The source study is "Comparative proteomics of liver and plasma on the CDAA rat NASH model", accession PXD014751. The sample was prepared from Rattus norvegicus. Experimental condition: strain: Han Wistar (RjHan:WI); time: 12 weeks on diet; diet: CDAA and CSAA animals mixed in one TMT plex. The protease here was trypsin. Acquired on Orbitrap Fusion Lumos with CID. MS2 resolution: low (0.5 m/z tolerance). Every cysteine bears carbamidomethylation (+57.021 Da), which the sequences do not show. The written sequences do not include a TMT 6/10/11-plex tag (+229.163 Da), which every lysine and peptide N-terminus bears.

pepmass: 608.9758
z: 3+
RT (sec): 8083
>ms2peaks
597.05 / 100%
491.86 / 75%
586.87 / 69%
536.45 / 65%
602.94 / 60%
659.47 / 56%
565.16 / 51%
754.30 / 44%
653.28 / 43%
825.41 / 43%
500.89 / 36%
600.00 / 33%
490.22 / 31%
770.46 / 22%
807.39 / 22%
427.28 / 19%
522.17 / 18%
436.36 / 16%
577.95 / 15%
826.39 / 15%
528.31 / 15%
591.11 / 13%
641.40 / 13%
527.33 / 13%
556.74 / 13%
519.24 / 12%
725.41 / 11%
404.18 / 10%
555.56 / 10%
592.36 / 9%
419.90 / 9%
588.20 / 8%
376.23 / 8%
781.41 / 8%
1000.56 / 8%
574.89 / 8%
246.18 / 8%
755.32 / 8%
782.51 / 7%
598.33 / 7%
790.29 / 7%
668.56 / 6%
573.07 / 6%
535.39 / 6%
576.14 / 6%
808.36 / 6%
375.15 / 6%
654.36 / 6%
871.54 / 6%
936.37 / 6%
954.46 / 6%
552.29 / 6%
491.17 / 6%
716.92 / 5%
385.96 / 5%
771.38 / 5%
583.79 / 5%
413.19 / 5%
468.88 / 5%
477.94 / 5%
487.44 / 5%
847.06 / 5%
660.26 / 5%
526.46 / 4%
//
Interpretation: LQGLETEATYDEAR, high
Modifications: only the fixed ones
Bond coverage: 9 of 13
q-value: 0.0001
Observed mass: 1823.906 Da
Order taken from the database: L1-L4, A13-R14
Identified fragments:
246.18	y(2) +AR
375.15	y(3) +E
490.22	y(4) +D
653.28	y(5) +Y
754.30	y(6) +T
825.41	y(7) +A
413.19	y(7)^2
954.46	y(8) +E
477.94	y(8)^2
641.40	b(4)
770.46	b(5) +E
871.54	b(6) +T
436.36	b(6)^2
1000.56	b(7) +E
500.89	b(7)^2
536.45	b(8)^2 +A
586.87	b(9)^2 +T
807.39	y(7)-18
404.18	y(7)-18^2
936.37	y(8)-18
519.24	y(9)-18^2
583.79	y(10)-18^2
491.86	b(7)-18^2
527.33	b(8)-18^2
577.95	b(9)-18^2
659.47	b(10)-18^2
716.92	b(11)-18^2
781.41	b(12)-18^2
528.31	b(3) or y(9)^2
602.94	precursor-18^3
491.17	y(4) iso1
654.36	y(5) iso1
755.32	y(6) iso1
771.38	b(5) iso1
826.39	y(7) iso1